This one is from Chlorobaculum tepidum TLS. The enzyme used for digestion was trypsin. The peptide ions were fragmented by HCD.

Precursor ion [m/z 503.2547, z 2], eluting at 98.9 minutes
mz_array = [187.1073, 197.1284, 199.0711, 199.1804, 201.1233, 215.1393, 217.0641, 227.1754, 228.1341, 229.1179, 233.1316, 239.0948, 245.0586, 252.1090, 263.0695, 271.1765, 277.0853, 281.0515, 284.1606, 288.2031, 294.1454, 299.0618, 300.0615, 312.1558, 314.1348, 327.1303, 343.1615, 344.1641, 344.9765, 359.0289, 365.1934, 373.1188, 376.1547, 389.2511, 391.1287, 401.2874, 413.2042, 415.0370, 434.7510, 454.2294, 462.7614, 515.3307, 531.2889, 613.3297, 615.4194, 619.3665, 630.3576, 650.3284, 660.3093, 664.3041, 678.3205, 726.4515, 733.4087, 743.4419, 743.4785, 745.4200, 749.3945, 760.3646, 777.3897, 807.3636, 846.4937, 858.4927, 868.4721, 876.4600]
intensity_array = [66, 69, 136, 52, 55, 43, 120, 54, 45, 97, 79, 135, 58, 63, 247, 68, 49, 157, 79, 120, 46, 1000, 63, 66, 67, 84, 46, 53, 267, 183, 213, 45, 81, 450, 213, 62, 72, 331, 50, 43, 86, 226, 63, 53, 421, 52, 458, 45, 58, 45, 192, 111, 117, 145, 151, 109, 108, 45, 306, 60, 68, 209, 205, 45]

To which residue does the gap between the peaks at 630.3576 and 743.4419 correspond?
The difference is 113.0843, which corresponds to leucine or isoleucine (L/I), residue mass 113.0841.

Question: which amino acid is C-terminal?
R, that is, arginine.

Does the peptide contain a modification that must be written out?
Yes, report oxidation on M1.

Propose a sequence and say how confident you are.
M(ox)DIDNLLR - secure

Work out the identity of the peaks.
630.3576 y5, 263.0695 b2, 515.3307 y4, 743.4419 y6, 199.0711 b2-CH4SO, 288.2031 y2, 376.1547 b3, 271.1765 y2-NH3, 312.1558 b3-CH4SO, 401.2874 y3, 245.0586 b2-H2O, 613.3297 y5-NH3
Probable second peptide in the scan: M(ox)DQLITLR, 2+, precursor 503.27. Ions: 389.2511 y3, 391.1287 b3, 615.4194 y5, 743.4785 y6